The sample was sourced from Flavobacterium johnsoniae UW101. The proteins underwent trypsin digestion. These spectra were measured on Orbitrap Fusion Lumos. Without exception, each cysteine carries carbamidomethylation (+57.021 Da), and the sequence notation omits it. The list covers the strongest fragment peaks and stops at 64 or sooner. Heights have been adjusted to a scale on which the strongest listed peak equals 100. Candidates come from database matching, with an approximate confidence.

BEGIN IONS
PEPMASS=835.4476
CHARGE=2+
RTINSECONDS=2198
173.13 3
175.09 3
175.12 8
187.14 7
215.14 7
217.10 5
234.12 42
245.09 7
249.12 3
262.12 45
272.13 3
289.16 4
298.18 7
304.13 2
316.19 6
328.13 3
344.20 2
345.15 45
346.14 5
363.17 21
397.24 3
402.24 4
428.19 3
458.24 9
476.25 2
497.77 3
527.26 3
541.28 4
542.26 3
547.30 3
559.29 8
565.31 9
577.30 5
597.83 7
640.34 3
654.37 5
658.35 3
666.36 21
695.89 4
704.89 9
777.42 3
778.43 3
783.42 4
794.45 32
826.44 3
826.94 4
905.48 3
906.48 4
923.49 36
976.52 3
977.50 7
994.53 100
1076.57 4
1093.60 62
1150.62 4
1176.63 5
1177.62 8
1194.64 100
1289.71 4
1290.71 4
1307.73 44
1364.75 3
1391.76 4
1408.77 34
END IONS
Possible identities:
  NFTLTVAEKTYLNR (confidence 99%)
Precursor error: -1.7 ppm | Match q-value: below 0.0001 | Source protein: PKD domain containing protein (Fjoh_1873, A5FIR6) | Location: 244-257 | Protein's organism: Flavobacterium johnsoniae | Measured neutral mass: 1668.881 Da
Fragment annotation: 175.12 [y1], 289.16 [y2], 402.24 [y3], 565.31 [y4], 666.36 [y5], 794.45 [y6], 923.49 [y7], 994.53 [y8], 497.77 [y8++], 1093.60 [y9], 547.30 [y9++], 1194.64 [y10], 597.83 [y10++], 1307.73 [y11], 654.37 [y11++], 1408.77 [y12], 704.89 [y12++], 778.43 [y13++], 262.12 [b2], 363.17 [b3], 476.25 [b4], 577.30 [b5], 272.13 [y2-NH3], 777.42 [y6-NH3], 905.48 [y7-H2O], 976.52 [y8-H2O], 977.50 [y8-NH3], 1076.57 [y9-NH3], 1176.63 [y10-H2O], 1177.62 [y10-NH3], 1289.71 [y11-H2O], 1290.71 [y11-NH3], 1391.76 [y12-NH3], 695.89 [y12-H2O++], 245.09 [b2-NH3], 345.15 [b3-H2O], 346.14 [b3-NH3], 458.24 [b4-H2O], 559.29 [b5-H2O], 658.35 [b6-H2O], 234.12 [a2], 826.44 [prec-H2O++], 826.94 [prec-NH3++], 187.14 [TL-CO internal], 215.14 [TL internal], 249.12 [FT internal], 298.18 [TLT-H2O internal], 316.19 [TLT internal]